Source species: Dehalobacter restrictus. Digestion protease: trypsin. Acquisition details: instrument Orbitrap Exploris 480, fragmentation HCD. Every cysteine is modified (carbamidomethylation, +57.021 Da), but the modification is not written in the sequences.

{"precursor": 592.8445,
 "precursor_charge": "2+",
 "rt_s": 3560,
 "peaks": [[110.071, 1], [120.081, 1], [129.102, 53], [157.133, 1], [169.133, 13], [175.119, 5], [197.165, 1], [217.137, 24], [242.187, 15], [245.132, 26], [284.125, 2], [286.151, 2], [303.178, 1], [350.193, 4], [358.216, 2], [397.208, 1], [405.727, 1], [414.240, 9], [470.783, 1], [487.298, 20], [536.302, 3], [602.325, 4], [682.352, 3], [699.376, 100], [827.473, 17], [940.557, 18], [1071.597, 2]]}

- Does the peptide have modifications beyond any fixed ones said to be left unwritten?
  No modifications to list.

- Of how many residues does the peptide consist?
  The peptide is 10 residues long.

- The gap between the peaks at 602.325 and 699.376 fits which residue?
  They sit 97.051 apart, and that matches proline (P) (residue mass 97.053).

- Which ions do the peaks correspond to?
  175.119 (y1+ +R), 303.178 (y2+ +Q), 487.298 (y4+ +AI), 602.325 (y5+ +D), 699.376 (y6+ +P), 350.193 (y6++), 827.473 (y7+ +K), 414.240 (y7++), 940.557 (y8+ +L), 470.783 (y8++), 1071.597 (y9+ +M), 536.302 (y9++), 245.132 (b2+ +LM), 358.216 (b3+ +L), 286.151 (y2-NH3+), 682.352 (y6-NH3+), 405.727 (y7-NH3++), 217.137 (a2+), 242.187 (int. LK), 284.125 (int. PDA), 397.208 (int. PDAI)

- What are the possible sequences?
  LMLKPDAIQR
Confidence: high, 99%

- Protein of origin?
  Nucleoside diphosphate kinase (ndk, A0A857DFB3), residues 6 to 15.

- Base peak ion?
  m/z 699.376 is labelled y6+, which refers to the last 6 residues (PDAIQR), charge 1+.